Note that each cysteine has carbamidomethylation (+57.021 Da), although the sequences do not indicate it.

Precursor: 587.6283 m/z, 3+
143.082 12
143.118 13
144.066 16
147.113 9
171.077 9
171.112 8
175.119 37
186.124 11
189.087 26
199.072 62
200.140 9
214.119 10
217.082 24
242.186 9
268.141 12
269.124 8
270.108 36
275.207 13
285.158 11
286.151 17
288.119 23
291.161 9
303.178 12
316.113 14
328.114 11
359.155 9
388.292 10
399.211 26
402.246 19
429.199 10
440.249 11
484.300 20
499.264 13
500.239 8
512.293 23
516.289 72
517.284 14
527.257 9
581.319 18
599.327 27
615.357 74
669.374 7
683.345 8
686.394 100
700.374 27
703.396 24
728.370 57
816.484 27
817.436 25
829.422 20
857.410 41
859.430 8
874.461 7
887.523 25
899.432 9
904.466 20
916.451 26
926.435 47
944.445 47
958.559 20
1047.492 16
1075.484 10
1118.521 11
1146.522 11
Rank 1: RQNLSEESMAVNVQR
Conf.: near certain, 99%
Precursor mass error: -0.3 ppm
Bonds covered: 12 of 14
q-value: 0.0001
From protein: 60S ribosomal protein L13 (MMYC01_210216, A0A175VQB2)
Protein positions: 100-114
Protein's organism: Madurella mycetomatis
Observed mass: 1759.863 Da
Assignments: 143.12: int AV-28 | 171.11: int AV | 175.12: y1 | 186.12: int VN-28 | 189.09: int SE-28 | 199.07: int SE-18 | 214.12: int VN | 217.08: int SE | 268.14: b2-17 | 285.16: int AVN | 286.15: y2-17 | 291.16: b5-18(2+) | 303.18: y2 | 399.21: b3 | 402.25: y3 | 484.30: a4 | 499.26: y4-17 | 512.29: b4 | 516.29: y4 | 581.32: b5-18 | 599.33: b5 | 615.36: y5 | 669.37: y6-17 | 686.39: y6 | 700.37: a6 | 728.37: b6 | 817.44: y7 | 829.42: a7 | 857.41: b7 | 904.47: y8 | 916.45: a8 | 926.44: b8-18 | 944.45: b8 | 1047.49: a9 | 1075.48: b9 | 1118.52: a10 | 1146.52: b10

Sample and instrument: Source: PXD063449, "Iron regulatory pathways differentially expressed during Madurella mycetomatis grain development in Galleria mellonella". organism=Madurella mycetomatis. Madurella mycetomatis grain formation was studied in a Galleria mellonella larval infection model by transcriptomics. The protease here was trypsin. MS2 spectra: HCD, acquired on Q Exactive.